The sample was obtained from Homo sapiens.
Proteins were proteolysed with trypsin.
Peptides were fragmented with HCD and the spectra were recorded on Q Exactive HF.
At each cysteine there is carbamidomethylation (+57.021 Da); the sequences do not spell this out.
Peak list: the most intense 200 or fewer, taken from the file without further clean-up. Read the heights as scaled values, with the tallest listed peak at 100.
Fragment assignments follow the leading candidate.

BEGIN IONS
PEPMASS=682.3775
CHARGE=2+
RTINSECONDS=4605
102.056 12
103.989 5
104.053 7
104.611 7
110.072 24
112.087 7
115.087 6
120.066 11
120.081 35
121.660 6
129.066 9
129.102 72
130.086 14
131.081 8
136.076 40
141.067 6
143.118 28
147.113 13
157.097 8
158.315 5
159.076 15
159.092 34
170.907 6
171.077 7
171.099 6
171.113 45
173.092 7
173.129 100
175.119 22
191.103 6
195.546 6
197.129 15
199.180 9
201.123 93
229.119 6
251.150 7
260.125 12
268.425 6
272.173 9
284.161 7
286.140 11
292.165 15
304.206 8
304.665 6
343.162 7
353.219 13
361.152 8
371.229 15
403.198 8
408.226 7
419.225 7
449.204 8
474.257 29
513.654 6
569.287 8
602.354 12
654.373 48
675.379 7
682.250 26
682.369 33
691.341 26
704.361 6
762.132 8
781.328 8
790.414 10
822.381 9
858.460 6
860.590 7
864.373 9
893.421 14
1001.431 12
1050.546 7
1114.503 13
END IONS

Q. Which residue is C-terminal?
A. It is threonine (T).

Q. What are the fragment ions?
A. 120.066 y1 +T, 191.103 y2 +A, 474.257 y5 +PVS, 602.354 y6 +K, 1050.546 y10, 201.123 b2 +SL, 371.229 b4 +IG, 102.056 y1-H2O, 173.092 y2-H2O, 260.125 y3-H2O, 353.219 b4-H2O, 173.129 a2, 284.161 internal PVS, 286.140 internal GVE, 449.204 internal GVEY, 136.076 Y immonium

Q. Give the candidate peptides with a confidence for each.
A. SLIGVEYKPVSAT
Est. probability: 99%

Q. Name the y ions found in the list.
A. y1, y2, y5, y6 and y10.

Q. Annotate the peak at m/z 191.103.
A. m/z 191.103 is labelled y2, which refers to the last 2 residues (AT), charge 1+.

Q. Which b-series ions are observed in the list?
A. b2 and b4.